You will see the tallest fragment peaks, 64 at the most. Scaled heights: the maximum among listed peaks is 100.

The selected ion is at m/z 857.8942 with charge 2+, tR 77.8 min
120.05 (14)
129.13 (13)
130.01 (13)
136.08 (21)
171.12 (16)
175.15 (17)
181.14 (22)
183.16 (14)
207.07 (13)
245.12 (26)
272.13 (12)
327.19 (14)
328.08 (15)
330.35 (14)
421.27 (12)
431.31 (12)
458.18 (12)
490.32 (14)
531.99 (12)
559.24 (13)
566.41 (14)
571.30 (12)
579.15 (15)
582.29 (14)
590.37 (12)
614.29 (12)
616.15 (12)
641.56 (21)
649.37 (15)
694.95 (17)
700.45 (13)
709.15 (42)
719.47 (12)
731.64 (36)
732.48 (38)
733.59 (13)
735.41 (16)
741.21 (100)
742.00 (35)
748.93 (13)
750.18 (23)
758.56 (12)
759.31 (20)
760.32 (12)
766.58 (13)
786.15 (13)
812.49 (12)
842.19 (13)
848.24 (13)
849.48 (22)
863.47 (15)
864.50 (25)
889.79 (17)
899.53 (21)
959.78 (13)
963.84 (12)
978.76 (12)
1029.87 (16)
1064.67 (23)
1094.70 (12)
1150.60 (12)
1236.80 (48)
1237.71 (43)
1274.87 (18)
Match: AYPM(ox)SSYSYLDFVR
Chance of being right: 99%
Modified residues: oxidation on M4; Intensity explained: 29%; Bond coverage: 9 of 13; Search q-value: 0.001; Protein: serine C-palmitoyltransferase (TGME49_290980, A0A125YFZ0); Order not fixed by the main ion series: A1-Y2, P3-M4, L10-D11, F12-V13
Explained peaks:
120.05	Imm-F
136.08	Imm-Y
175.15	y1
207.07	a2
421.27	y3
531.99	y8^2
566.41	b5
649.37	y5
741.21	y12^2
812.49	y6
899.53	y7
1236.80	y10
1237.71	y10 M+1

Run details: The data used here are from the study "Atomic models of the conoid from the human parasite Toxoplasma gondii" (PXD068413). Derived from Toxoplasma gondii. The peptides result from digestion with trypsin. Which instrument? Orbitrap Eclipse. Fragments were measured at unit resolution, so match them within 0.5 m/z.